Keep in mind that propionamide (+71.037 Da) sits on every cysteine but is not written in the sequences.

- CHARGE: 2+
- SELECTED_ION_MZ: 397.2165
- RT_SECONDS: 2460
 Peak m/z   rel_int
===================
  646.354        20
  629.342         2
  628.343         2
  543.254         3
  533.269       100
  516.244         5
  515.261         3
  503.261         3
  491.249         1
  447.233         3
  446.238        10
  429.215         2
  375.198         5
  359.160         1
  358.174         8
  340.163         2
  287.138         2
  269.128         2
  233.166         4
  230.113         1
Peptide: FISAAER
How sure: firm
Next best: -
PTMs: none | Elemental formula: C35H56N10O11 | Matched intensity: 90% | Bonds covered: 4 of 6 | Peptide ends: one end was not made by the enzyme
Labelled peaks:
230.113: internal SAA
233.166: a2
287.138: y2-NH3
358.174: y3-NH3
375.198: y3
429.215: y4-NH3
446.238: y4
515.261: y5-H2O
516.244: y5-NH3
533.269: y5
628.343: y6-H2O
646.354: y6

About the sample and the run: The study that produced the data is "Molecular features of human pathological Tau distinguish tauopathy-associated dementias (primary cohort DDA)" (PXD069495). organism=Homo sapiens. The protein sample was treated with trypsin for digestion. Instrument | timsTOF Pro.